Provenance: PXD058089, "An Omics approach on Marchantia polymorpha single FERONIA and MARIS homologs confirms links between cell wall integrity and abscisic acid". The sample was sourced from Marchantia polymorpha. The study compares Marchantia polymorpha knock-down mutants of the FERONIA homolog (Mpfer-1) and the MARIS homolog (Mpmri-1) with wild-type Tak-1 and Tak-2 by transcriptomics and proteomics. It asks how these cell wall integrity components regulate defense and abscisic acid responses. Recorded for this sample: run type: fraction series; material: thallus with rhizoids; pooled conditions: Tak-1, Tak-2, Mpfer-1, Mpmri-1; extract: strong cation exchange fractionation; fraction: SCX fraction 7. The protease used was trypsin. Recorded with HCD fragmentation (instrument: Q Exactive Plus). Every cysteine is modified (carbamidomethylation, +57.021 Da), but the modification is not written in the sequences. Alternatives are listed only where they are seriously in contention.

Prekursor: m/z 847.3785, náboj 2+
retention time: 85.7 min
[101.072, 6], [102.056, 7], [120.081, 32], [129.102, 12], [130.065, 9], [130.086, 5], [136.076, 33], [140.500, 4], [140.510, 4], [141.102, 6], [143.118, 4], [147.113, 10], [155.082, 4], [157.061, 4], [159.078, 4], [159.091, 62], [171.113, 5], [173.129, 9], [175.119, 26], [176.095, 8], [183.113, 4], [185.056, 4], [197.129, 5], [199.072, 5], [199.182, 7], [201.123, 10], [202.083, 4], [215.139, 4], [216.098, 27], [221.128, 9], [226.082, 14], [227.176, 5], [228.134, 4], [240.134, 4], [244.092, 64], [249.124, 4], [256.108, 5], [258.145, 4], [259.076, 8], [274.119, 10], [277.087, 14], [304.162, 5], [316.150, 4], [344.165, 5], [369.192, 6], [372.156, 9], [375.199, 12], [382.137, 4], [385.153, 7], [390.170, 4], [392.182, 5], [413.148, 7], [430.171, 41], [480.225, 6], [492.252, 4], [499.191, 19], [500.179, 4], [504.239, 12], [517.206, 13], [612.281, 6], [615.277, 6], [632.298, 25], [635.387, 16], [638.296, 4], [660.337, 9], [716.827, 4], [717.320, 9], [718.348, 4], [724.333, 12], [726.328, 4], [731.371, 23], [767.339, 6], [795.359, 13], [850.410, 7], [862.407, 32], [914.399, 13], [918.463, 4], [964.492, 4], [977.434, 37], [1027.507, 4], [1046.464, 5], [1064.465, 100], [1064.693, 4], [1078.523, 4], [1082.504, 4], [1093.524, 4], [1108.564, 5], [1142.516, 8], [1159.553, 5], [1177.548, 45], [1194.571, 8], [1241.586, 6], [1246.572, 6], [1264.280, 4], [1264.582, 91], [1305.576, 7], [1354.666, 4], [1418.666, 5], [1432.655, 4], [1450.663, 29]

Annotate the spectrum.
[(175.119, "y1"), (304.162, "y2"), (375.199, "y3"), (504.239, "y4"), (632.298, "y5"), (731.371, "y6"), (862.407, "y7"), (977.434, "y8"), (1064.465, "y9"), (1177.548, "y10"), (1264.582, "y11"), (1450.663, "y12"), (244.092, "b2"), (430.171, "b3"), (517.206, "b4"), (717.320, "b6"), (615.277, "y5-NH3"), (1046.464, "y9-H2O"), (1246.572, "y11-H2O"), (1432.655, "y12-H2O"), (716.827, "y12-H2O++"), (226.082, "b2-H2O"), (413.148, "b3-NH3"), (499.191, "b4-H2O"), (500.179, "b4-NH3"), (612.281, "b5-H2O"), (216.098, "a2"), (173.129, "int(SL-CO)"), (183.113, "int(SL-H2O)"), (201.123, "int(SL)"), (228.134, "int(VQ)"), (256.108, "int(WS-H2O)"), (274.119, "int(WS)"), (316.150, "int(LSD)"), (101.072, "imm. Q"), (102.056, "imm. E"), (159.091, "imm. W")]

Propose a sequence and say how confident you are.
* NEWSLSDMVQEAER [0.99]

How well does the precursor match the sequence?
m/z calculated: 847.3780. Resulting error: +0.6 ppm.

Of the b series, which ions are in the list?
b2, b3, b4 and b6.

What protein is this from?
Tyrosinase copper-binding domain-containing protein (AXG93_4027s1110, A0A176W5U5), residues 285 to 298 (other genes whose proteins hold it: 2).

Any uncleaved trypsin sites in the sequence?
Missed sites: 0.